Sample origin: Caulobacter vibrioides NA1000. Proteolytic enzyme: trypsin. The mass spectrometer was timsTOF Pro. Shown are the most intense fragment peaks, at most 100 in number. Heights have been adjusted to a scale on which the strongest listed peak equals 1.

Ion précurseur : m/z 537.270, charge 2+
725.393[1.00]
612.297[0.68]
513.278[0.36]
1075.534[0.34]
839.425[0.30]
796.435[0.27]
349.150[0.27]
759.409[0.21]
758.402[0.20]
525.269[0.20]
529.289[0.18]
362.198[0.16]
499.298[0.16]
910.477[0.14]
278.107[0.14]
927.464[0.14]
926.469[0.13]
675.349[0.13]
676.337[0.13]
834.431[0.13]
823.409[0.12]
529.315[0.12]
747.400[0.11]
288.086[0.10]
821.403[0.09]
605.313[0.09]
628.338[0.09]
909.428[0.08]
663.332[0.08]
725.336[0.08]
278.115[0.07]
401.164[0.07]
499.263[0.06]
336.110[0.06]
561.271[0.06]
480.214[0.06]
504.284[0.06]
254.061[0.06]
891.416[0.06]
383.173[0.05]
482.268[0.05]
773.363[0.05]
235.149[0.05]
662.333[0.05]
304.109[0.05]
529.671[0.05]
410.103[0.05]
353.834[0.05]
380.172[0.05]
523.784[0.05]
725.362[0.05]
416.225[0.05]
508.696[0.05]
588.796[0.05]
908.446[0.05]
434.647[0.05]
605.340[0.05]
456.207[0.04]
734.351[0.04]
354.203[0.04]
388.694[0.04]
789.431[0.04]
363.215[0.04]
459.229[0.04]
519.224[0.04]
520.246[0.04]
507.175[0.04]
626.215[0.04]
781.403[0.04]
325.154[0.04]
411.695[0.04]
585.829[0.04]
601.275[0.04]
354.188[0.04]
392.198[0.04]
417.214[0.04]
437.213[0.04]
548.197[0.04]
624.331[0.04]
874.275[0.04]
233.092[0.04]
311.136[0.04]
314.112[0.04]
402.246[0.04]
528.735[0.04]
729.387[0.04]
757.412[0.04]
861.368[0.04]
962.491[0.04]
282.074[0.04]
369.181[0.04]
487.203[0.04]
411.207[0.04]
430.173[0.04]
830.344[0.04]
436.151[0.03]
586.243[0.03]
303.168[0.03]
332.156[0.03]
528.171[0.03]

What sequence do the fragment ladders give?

Precursor (2+) at m/z 537.270: neutral mass 1072.525 Da.

Here is the y series, read from the C-terminus and starting from water plus a proton (19.018):
y 362.198: +343.180 = unidentified residues
y 525.269: +163.071 = Y
y 612.297: +87.028 = S
y 725.393: +113.096 = L/I
y 839.425: +114.032 = N
y 926.469: +87.044 = S
Remainder from the last y ion to MH+: 147.06 = F

Reading, N- to C-terminus: FSNLSY<343.180> (unresolved stretches are given as masses). L = Leu or Ile.

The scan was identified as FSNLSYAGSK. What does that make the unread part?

The gap of 343.180 is AGSK, calculated 343.186.
Total: 1072.519 Da calculated, 1072.525 Da from the precursor.

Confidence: 0.90
Interpreted peaks: y4 (362.198), y5 (525.269), y6 (612.297), y7 (725.393), y8 (839.425), y9 (926.469), b3 (349.150), y7-H2O++ (354.188), y8-H2O (821.403), y8-H2O++ (411.207), y8-NH3++ (411.695), y9-H2O (908.446), b9-H2O (909.428)